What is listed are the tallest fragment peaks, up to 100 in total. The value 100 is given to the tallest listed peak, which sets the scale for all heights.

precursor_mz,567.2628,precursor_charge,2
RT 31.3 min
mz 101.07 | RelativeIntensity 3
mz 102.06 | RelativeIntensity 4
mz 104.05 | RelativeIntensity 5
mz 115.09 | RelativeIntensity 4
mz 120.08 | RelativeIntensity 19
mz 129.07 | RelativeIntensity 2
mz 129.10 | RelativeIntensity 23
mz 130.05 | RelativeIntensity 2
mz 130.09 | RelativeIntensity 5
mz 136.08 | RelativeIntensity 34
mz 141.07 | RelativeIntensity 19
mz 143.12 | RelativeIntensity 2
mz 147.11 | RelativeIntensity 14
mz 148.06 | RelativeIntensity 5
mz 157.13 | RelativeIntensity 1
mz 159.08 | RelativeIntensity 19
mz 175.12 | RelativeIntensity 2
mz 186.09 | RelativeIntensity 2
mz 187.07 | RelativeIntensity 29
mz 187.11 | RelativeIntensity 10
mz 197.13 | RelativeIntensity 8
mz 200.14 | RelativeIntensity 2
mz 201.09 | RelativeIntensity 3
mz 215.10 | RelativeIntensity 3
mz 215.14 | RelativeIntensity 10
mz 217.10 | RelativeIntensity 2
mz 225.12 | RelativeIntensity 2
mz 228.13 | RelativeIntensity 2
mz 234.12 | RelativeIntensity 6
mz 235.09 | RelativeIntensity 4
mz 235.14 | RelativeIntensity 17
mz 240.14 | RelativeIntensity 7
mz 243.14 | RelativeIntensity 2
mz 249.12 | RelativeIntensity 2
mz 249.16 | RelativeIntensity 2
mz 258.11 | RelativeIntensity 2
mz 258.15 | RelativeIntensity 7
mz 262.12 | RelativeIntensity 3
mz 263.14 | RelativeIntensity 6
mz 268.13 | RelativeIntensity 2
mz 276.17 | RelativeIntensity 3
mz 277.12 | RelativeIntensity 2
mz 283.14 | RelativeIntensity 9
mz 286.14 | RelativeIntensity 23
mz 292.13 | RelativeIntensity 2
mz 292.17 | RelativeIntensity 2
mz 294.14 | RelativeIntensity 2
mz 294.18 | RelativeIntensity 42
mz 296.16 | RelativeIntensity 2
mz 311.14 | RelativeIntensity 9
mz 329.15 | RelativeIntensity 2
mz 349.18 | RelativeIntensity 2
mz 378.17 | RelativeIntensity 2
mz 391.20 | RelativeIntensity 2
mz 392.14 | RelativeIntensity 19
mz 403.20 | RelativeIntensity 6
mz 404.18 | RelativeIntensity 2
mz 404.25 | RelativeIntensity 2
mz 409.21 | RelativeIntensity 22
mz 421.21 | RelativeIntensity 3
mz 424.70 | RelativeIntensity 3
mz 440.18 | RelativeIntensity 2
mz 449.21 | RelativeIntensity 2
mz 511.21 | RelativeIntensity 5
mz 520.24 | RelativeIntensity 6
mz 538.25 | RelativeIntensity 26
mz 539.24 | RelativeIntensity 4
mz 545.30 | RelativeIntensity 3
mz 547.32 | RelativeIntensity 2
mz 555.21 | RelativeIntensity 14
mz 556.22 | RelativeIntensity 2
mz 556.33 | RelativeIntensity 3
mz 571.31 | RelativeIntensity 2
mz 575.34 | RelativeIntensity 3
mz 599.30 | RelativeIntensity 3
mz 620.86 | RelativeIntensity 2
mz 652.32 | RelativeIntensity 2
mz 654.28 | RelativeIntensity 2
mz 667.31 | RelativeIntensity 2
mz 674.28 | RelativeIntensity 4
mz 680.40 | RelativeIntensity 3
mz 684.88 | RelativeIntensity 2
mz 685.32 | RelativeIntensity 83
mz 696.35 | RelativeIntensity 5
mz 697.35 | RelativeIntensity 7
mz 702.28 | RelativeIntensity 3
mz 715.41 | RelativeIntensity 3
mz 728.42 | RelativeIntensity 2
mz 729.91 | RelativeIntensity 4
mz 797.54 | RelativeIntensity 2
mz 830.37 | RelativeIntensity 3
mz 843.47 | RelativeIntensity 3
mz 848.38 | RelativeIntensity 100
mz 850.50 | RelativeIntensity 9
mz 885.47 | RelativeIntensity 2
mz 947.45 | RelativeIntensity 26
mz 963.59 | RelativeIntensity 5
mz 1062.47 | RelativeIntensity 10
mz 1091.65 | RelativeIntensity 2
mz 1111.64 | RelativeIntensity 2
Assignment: ADVYFEDFK (99%)
Modifications: none
Formula: C54H72N10O17
Explained intensity: 74%
Species: Cellulophaga lytica
Order taken from the database: none
What each peak is: [(102.06, "imm(E)"), (120.08, "imm(F)"), (129.10, "y1-H2O"), (130.09, "y1-NH3"), (136.08, "imm(Y)"), (147.11, "y1"), (159.08, "a2"), (187.07, "b2"), (187.11, "int. DV-CO"), (215.10, "int. DV"), (235.14, "int. VY-CO"), (249.12, "int. FE-CO"), (258.15, "a3"), (263.14, "int. VY"), (268.13, "b3-H2O"), (276.17, "y2-H2O"), (277.12, "int. FE"), (283.14, "int. YF-CO"), (286.14, "b3"), (294.18, "y2"), (311.14, "int. YF"), (378.17, "int. DVY"), (391.20, "y3-H2O"), (392.14, "int. FED"), (409.21, "y3"), (421.21, "a4"), (424.70, "y6^2+"), (440.18, "int. YFE"), (449.21, "b4"), (520.24, "y4-H2O"), (538.25, "y4"), (555.21, "int. YFED"), (667.31, "y5-H2O"), (685.32, "y5"), (830.37, "y6-H2O"), (848.38, "y6"), (947.45, "y7"), (1062.47, "y8")]
Probably co-isolated: NFANYQLGLIYKEK (3+), giving b2 262.12, y3 404.25, y5 680.40, y7 850.50, y8 963.59, y9 1091.65

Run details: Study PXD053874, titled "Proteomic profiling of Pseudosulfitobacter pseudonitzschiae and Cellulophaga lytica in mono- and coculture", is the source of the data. Species listed for the study: Cellulophaga lytica and Pseudosulfitobacter pseudonitzschiae. The sample: material: cells from agar colonies; medium: RMAR agar (1.2% agar). The digesting enzyme was trypsin. Setup: Orbitrap Exploris 480, HCD.